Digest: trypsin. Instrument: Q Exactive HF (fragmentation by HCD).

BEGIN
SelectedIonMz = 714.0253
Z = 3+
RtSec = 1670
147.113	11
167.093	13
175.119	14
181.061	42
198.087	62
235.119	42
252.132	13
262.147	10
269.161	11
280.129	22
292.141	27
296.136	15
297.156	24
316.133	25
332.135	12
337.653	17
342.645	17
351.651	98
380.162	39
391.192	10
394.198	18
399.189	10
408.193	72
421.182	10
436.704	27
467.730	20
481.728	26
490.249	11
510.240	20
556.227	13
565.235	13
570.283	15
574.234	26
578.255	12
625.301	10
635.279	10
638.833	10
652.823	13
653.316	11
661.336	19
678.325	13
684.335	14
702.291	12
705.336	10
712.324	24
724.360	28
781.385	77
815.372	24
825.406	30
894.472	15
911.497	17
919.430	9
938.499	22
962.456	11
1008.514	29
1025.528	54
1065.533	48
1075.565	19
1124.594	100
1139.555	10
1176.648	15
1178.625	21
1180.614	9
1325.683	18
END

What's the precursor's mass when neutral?
Subtract 1.00728 from the m/z and multiply the result by 3: 2139.054 Da.

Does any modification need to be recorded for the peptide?
Yes, the peptide carries carbamidomethylation on H14.

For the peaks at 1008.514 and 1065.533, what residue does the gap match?
Gap of 57.019 observed, consistent with residue mass 57.021 for glycine (G).

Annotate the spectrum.
147.11 → y1
235.12 → b2
292.14 → PH(+57.02) internal
332.14 → b3-H2O
342.65 → b6-H2O^2+
351.65 → b6^2+
391.19 → y6^2+
399.19 → b7-H2O^2+
408.19 → b7^2+
421.18 → PH(+57.02)E internal
481.73 → b8^2+
490.25 → y4
556.23 → b5-H2O
565.24 → PDSHQ internal
574.23 → b5
635.28 → PH(+57.02)EVD internal
678.33 → PDSHQL internal
684.34 → y5
702.29 → b6
781.39 → y6
815.37 → b7
894.47 → y7
962.46 → b8
1008.51 → y8
1065.53 → y9
1178.63 → y10
1325.68 → y11

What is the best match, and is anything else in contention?
- HPDSHQLFIGNLPH(+57.02)EVDK	good

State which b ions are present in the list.
b2, b5, b6, b7 and b8.

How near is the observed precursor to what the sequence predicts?
Calculated m/z 714.0239 implies an error of +2.0 ppm.

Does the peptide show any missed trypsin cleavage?
No.